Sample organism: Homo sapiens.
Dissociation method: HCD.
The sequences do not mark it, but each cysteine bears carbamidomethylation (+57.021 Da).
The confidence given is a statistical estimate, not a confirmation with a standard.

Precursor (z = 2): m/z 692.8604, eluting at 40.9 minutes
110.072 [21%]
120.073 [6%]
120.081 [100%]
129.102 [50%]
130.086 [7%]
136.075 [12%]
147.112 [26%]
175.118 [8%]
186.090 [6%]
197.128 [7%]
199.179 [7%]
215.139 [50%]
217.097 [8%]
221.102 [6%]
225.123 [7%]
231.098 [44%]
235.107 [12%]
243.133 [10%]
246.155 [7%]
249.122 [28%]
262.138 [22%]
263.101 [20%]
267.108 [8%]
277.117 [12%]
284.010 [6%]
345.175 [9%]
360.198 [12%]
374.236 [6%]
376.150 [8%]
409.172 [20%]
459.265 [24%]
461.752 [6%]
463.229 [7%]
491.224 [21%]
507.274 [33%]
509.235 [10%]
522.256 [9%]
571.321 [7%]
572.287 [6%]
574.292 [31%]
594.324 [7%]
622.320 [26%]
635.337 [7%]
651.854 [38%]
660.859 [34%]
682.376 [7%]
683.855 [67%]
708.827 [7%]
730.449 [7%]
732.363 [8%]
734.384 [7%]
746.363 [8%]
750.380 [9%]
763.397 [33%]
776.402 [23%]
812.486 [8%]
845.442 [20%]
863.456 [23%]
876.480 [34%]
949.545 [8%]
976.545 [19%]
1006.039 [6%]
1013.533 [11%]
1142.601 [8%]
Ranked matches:
  EIEHLQLLM[Oxidation]DK [almost certain]
Molecular formula: C60H101N15O20S | Bonds covered: 9 of 10 | From protein: Kinesin-like protein KIF6 (KIF6, Q6ZMV9) | Protein positions: 663-673
Ion assignments:
110.07	H immonium
129.10	y1-H2O
130.09	y1-NH3
147.11	y1
215.14	a2
225.12	b2-H2O
243.13	b2
262.14	y2
267.11	EH internal
345.18	y3-CH4SO
376.15	LM[Oxidation]D internal
409.17	y3
491.22	b4-H2O
507.27	y8(2+)
509.24	b4
522.26	y4
594.32	a5
622.32	b5
635.34	y5
660.86	parent-CH4SO(2+)
683.86	parent-H2O(2+)
732.36	b6-H2O
746.36	y6-NH3
750.38	b6
763.40	y6
812.49	y7-CH4SO
845.44	b7-H2O
863.46	b7
876.48	y7
949.55	y8-CH4SO
976.55	b8
1013.53	y8